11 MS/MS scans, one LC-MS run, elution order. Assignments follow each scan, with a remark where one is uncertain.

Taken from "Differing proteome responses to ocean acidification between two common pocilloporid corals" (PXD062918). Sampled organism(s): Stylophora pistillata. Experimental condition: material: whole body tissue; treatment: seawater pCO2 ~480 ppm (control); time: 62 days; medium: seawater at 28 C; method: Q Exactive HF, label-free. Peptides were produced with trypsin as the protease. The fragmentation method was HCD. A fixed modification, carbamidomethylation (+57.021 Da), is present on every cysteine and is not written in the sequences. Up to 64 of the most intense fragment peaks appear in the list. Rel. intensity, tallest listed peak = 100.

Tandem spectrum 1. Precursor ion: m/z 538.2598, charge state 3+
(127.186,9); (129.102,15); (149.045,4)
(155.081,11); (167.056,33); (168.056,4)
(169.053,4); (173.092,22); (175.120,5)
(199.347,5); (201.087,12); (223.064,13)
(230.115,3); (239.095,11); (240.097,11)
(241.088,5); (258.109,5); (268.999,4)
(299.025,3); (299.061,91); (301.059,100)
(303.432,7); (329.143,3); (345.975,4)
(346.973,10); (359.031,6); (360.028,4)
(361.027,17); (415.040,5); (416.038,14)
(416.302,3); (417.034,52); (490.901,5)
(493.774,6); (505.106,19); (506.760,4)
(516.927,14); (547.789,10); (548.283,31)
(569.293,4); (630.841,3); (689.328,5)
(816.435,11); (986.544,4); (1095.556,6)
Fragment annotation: -
Ranked matches: no confident match

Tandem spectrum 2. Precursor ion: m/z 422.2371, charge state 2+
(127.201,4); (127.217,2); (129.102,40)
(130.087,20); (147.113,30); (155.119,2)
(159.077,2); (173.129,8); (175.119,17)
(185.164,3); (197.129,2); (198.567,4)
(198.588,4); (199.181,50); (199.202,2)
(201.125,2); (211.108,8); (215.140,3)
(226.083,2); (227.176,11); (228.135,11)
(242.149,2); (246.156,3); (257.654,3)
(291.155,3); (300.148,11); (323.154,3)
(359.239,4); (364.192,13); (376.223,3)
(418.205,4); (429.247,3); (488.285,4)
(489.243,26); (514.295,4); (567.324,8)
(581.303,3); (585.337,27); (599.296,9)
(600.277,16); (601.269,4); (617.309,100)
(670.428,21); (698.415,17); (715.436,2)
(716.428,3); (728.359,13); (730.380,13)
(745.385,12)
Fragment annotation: -
Ranked matches: unidentified

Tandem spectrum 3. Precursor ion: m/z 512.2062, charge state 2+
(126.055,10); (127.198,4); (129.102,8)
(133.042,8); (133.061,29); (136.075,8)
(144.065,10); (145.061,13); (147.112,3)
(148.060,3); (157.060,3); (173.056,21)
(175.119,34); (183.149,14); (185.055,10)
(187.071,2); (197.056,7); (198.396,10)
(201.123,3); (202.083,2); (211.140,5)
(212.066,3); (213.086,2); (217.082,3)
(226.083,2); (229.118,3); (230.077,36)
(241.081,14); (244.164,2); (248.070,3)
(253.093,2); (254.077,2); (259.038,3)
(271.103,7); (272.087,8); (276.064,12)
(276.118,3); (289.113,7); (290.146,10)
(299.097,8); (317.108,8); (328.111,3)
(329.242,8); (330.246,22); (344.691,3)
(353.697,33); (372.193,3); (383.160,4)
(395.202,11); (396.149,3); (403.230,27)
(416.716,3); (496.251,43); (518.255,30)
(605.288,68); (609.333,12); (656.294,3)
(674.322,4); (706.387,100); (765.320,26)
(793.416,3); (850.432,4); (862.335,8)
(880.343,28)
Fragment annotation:
mz,ion
133.04,immonium C(cam)
144.07,b(1)
175.12,y(1)
241.08,b(2)-H2O
290.15,y(2)
383.16,y(6)++
403.23,y(3)
518.26,y(4)
605.29,y(5)
765.32,y(6)
862.34,y(7)-H2O
880.34,y(7)
Ranked matches:
#1 (+42.01)-TDCSDLDR - 99%
Organism: Stylophora pistillata

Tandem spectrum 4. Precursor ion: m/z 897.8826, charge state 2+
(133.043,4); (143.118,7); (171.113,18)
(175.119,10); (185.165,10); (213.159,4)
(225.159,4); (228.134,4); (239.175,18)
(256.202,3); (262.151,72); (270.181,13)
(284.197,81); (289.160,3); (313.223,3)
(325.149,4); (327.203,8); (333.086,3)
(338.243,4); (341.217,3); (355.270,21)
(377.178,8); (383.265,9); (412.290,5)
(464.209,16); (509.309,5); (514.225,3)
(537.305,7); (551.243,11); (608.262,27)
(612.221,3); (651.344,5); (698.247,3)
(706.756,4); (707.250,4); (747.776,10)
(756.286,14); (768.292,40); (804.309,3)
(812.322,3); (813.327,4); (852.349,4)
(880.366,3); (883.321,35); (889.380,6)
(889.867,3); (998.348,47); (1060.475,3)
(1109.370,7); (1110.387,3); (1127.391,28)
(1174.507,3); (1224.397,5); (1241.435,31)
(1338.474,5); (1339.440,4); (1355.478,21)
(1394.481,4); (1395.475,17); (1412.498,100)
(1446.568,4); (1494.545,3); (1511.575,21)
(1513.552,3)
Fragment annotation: -
Ranked matches: not identified

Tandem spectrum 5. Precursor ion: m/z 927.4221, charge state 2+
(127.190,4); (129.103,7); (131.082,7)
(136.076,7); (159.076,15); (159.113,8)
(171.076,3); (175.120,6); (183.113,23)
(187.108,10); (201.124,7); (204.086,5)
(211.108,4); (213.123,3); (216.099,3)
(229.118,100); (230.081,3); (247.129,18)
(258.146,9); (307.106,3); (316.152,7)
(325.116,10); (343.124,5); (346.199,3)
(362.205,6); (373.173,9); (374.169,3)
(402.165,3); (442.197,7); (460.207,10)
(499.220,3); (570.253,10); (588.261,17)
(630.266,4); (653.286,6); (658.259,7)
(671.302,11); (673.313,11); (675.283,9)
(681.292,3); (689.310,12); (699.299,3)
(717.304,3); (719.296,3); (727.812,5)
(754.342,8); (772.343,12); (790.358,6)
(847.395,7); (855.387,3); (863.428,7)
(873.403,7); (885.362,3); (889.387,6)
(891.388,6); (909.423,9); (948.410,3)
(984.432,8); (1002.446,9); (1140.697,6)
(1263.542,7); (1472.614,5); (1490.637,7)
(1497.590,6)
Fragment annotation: -
Ranked matches: no reliable match

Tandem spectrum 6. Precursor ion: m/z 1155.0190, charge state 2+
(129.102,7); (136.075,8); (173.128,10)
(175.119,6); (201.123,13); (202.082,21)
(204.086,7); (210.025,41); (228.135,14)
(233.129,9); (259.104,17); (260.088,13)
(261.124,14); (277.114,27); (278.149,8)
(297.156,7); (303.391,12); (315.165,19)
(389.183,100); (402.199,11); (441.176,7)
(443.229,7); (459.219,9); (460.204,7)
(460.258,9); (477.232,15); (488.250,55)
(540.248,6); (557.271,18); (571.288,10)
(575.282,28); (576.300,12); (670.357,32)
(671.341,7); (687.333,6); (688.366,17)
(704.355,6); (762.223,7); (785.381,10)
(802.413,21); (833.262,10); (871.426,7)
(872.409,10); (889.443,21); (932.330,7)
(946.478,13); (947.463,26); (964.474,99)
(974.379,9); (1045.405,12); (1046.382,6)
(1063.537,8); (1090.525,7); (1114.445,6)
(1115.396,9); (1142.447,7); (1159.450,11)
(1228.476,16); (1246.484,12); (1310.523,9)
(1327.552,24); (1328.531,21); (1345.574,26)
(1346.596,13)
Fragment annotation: -
Ranked matches: unknown

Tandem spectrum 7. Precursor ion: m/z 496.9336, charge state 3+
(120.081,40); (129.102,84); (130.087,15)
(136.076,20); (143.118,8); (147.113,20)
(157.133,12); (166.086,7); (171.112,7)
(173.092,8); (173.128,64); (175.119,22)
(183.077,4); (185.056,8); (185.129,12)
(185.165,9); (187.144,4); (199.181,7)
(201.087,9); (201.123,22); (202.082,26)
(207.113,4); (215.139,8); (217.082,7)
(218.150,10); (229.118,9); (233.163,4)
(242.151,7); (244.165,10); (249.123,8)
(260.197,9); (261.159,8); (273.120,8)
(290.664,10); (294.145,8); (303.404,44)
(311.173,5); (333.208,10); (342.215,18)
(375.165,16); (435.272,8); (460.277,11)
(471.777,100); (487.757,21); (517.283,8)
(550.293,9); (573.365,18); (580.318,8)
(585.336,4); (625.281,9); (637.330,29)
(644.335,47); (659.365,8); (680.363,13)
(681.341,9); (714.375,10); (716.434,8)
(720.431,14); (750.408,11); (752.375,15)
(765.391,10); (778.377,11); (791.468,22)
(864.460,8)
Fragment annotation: -
Ranked matches: no reliable match

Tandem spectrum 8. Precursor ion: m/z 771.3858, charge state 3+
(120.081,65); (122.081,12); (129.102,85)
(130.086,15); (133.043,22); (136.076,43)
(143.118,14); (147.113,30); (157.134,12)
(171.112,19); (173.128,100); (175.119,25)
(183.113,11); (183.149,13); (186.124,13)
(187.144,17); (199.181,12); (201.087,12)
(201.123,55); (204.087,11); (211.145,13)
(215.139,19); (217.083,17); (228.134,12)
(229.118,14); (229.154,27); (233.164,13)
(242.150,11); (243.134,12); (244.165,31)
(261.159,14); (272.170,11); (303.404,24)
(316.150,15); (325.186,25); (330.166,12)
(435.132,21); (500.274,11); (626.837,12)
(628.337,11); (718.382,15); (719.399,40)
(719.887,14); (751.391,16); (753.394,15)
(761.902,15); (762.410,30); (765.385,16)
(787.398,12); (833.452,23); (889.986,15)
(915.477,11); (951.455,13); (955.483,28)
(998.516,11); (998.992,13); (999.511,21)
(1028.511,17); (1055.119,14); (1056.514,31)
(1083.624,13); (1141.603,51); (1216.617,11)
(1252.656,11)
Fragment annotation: -
Ranked matches: unassigned

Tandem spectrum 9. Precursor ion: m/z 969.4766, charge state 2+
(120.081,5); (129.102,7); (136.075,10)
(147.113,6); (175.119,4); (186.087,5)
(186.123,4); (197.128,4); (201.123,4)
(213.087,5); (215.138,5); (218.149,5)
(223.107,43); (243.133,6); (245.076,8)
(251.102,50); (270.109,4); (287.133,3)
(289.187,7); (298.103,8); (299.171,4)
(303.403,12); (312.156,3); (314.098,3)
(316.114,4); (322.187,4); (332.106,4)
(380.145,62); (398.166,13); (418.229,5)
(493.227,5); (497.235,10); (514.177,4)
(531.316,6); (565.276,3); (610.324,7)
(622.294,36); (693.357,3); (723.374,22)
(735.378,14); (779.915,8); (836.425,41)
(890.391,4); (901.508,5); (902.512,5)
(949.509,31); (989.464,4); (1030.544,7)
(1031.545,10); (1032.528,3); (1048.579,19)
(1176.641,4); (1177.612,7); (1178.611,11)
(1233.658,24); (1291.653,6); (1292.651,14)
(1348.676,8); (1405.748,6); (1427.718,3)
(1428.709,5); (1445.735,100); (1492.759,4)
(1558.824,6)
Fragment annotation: -
Ranked matches: no peptide assigned

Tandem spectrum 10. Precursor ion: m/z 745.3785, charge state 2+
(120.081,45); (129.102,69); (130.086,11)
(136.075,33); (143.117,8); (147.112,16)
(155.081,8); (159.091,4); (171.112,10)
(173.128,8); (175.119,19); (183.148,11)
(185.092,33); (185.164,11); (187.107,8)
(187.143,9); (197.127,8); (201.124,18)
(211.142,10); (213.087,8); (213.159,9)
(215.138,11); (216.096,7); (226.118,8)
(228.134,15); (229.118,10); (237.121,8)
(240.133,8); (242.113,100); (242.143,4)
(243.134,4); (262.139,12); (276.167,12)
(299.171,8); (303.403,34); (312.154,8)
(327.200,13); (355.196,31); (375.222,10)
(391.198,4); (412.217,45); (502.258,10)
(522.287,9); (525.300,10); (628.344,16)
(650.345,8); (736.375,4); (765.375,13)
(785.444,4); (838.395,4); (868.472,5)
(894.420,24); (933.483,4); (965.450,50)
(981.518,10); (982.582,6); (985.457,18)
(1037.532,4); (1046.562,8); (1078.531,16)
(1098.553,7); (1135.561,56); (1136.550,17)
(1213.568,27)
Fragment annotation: -
Ranked matches: unassigned

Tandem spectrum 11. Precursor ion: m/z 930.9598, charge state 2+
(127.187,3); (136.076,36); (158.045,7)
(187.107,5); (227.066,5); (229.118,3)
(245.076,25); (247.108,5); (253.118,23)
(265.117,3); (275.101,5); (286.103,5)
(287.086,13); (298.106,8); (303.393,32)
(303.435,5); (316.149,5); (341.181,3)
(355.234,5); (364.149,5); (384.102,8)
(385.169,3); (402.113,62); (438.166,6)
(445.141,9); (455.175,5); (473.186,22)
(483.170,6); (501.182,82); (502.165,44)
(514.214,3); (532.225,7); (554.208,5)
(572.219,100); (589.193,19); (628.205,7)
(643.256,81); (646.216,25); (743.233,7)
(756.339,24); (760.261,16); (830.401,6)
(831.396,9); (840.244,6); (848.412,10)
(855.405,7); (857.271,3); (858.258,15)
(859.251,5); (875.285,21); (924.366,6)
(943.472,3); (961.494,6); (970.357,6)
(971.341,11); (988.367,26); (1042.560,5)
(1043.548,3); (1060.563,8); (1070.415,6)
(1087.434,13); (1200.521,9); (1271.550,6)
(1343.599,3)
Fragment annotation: -
Ranked matches: no confident match